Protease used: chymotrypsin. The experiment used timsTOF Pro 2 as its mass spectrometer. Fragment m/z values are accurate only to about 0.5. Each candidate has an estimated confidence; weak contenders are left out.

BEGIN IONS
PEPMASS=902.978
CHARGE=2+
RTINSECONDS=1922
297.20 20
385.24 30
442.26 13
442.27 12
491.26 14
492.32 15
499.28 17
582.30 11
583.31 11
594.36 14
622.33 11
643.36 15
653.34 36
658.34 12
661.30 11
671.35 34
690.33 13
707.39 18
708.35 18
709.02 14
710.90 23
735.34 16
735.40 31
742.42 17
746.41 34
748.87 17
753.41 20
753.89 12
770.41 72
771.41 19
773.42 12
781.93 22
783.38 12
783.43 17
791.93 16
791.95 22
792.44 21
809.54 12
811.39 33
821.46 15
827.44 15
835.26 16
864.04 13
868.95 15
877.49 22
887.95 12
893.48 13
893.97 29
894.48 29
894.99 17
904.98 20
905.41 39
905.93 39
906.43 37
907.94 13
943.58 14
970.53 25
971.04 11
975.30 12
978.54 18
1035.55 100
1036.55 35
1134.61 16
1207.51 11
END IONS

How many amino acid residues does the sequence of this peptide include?
The peptide has 19 residues.

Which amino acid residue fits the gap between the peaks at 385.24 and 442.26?
Delta = 57.02; match: glycine (G) (residue mass 57.02).

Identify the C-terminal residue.
That is phenylalanine (F).

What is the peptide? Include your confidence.
ELAAGGTAVGTGLNTRIGF (0.99)

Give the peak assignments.
b4 385.24, b5 442.26, y4 492.32, b6 499.28, b7-H2O 582.30, a8 643.36, b8-H2O 653.34, b8 671.35, y6-NH3 690.33, y6 707.39, y15 2+ 710.90, b16 2+ 735.40, a9 742.42, y16 2+ 746.41, b9 770.41, b9 13C 771.41, y17 2+ 781.93, b10 827.44, y8 877.49, p-H2O 2+ 893.97, y9 978.54, y10 1035.55, y10 13C 1036.55, y11 1134.61

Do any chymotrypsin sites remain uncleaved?
Yes: after L2 and L13 (2 in all).

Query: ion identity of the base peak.
Identity of m/z 1035.55: y10 - the last 10 residues (GTGLNTRIGF), charge 1+.

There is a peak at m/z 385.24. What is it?
The signal at m/z 385.24 is annotated b4: the first 4 residues (ELAA), charge 1+.

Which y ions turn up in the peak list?
y4, y6, y8, y9, y10, y11, y15, y16 and y17.